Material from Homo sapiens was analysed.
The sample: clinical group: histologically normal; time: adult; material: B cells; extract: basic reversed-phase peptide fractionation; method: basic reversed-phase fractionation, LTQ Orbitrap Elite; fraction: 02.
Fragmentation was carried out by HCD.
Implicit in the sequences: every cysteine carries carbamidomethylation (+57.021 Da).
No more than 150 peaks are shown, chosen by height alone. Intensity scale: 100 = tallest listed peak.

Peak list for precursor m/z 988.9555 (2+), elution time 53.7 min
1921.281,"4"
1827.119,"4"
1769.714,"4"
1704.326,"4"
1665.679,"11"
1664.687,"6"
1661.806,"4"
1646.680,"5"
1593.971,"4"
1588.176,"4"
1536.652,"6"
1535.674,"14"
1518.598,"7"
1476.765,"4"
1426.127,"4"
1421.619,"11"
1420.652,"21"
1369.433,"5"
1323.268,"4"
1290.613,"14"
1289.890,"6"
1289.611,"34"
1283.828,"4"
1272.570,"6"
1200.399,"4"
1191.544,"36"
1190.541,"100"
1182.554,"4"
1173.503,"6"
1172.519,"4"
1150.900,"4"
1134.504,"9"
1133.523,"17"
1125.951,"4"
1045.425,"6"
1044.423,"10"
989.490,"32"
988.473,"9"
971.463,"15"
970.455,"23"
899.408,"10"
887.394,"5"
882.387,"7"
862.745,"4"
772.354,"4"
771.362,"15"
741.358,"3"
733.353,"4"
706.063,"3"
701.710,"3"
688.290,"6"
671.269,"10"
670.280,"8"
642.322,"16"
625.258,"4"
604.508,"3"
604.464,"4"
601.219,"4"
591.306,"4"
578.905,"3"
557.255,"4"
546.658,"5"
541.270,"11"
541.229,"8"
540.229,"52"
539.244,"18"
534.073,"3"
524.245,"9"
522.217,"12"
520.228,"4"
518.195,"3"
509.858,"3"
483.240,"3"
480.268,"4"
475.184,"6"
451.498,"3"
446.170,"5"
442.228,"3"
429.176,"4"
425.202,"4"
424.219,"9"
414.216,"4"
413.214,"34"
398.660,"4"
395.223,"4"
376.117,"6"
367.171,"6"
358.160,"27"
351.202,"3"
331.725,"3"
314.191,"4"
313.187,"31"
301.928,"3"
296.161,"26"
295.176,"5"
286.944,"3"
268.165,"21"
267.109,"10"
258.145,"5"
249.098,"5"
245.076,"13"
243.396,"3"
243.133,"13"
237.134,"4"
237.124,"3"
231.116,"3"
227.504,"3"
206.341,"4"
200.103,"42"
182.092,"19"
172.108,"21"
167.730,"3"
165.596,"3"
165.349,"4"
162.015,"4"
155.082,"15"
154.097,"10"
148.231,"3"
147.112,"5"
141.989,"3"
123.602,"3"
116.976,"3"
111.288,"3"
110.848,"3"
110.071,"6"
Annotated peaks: 1190.541 = y10+, 540.229 = b5-NH3+, 200.103 = b2+, 1191.544 = y10+ iso1, 1289.611 = y11+, 413.214 = y3+, 313.187 = b3+, 358.160 = int IED, 296.161 = b3-NH3+, 970.455 = y8+, 1420.652 = y12+, 172.108 = a2+, 182.092 = b2-H2O+, 539.244 = b5-H2O+, 1133.523 = y9+, 642.322 = y5+, 771.362 = y6+, 971.463 = y8+ iso1, 1535.674 = y13+, 1290.613 = y11+ iso1, 243.133 = int IE, 245.076 = int ED, 541.270 = y4+, 267.109 = int HE, 671.269 = b6-NH3+, 424.219 = b4-H2O+, 524.245 = y4-NH3+, 541.229 = b5-NH3+ iso1, 670.280 = b6-H2O+, 882.387 = y7-NH3+, 110.071 = imm. H, 1272.570 = y11-NH3+, 1173.503 = y10-NH3+, 367.171 = int TQH, 376.117 = int EDM, 475.184 = int EDMV, 688.290 = b6+, 295.176 = b3-H2O+, 258.145 = y2-H2O+, 249.098 = int HE-H2O, 147.112 = y1+, 557.255 = b5+, 425.202 = b4-NH3+, 1172.519 = y10-H2O+, 314.191 = b3+ iso1, 414.216 = y3+ iso1, 442.228 = b4+, 231.116 = int MV
Ranked matches: {"QAIEDMVGYAQETQHEK": 0.99}
Mods: none
Chemical formula: C83H129N23O31S
Precursor mass error: +1.0 ppm
Bond coverage: 13 of 16
Source protein: 26S proteasome non-ATPase regulatory subunit 1 (PSMD1, Q99460)
Neutral mass: 1975.896 Da
Order taken from the database: Q1-A2, A10-Q11, H15-E16